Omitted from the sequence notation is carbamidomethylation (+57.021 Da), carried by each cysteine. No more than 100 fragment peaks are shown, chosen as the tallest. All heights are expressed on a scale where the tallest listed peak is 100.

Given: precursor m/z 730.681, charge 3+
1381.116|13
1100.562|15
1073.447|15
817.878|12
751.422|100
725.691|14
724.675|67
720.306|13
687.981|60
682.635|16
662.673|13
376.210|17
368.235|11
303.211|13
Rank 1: NDEDRDVQTQTHPHVDRK - 60%
Observed mass: 2189.021 Da
Peak identities: y2 at 303.211, y6^2+ at 376.210, b12^2+ at 720.306, prec-H2O^3+ at 724.675, y6 at 751.422, b9 at 1073.447, y9-NH3 at 1100.562

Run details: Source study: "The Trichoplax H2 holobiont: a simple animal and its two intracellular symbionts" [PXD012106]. Sample organism: Trichoplax sp. H2. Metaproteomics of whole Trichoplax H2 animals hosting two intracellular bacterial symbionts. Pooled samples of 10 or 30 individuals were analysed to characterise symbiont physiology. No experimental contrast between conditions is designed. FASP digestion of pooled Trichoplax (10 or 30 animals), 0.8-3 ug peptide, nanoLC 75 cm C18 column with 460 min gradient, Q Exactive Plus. Sample conditions: material: whole animals. The digestion used trypsin. MS2 fragmentation method: HCD.